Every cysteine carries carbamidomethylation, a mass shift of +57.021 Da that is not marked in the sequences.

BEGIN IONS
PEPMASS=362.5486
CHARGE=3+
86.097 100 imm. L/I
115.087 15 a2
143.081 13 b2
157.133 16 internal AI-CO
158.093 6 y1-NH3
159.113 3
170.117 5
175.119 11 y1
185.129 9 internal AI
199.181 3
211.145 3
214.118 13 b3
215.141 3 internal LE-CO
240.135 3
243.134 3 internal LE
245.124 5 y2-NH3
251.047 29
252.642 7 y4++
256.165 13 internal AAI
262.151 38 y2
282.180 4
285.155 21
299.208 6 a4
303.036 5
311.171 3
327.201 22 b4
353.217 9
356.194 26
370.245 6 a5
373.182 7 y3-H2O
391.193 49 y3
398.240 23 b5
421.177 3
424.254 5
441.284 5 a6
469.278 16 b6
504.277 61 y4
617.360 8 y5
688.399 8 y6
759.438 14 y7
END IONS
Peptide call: AAAIAAILESR, firm
Calculated monoisotopic mass: 1084.6241 Da; Precursor mass error: -0.1 ppm; Intensity explained: 79%; Bond coverage: 9 of 10; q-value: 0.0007

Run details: The specimen is from Arabidopsis thaliana. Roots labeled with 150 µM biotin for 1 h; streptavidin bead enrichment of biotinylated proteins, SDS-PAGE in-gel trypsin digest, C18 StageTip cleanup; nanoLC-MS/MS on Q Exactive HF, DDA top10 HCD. Conditions of this sample: strain: Col-0; material: root; treatment: biotin 150 µM, 1 h; extract: streptavidin pull-down of biotinylated proteins. Digestion was done with trypsin. Source instrument: Q Exactive HF. Multiply charged fragments may be listed at their singly charged m/z, since the data were charge-deconvoluted.